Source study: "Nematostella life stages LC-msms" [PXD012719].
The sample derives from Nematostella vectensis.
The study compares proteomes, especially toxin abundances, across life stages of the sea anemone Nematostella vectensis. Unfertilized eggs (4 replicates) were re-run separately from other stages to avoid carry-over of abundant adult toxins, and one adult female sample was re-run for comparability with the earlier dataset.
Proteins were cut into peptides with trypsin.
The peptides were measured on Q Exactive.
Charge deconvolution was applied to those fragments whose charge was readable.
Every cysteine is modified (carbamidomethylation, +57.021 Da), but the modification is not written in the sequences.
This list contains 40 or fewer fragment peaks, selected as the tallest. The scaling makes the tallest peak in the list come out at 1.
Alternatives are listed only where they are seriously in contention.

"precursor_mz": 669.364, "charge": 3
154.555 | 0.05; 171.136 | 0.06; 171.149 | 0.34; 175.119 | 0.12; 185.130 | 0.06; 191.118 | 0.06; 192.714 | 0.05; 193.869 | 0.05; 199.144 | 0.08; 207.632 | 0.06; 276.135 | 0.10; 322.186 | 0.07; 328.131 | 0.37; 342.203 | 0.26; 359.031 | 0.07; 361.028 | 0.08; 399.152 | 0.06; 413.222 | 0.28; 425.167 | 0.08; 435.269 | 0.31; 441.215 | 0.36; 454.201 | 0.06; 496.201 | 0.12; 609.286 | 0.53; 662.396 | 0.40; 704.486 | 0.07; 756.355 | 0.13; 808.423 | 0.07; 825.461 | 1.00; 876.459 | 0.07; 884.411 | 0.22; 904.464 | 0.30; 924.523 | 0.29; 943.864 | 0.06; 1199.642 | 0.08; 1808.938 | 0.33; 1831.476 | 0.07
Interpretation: VVPPDDAIFQVYNILFR
Estimated probability: 99%
Next best: none close
Formula: C96H144N22O25 | Monoisotopic mass: 2005.0673 Da | Matched intensity: 59% | Bonds covered: 8 of 16
What each peak is: y6 825.46 | int. PPDDAI 609.29 | y5 662.40 | a2 171.15 | y3 435.27 | y15²⁺ 904.46 | y7 924.52 | int. PPDDA 496.20 | y1 175.12 | int. FQ 276.14 | y9 1199.64 | int. PPDD 425.17 | b2 199.14 | y2 322.19 | y6-NH3 808.42 | int. AI 185.13 | int. PDDA 399.15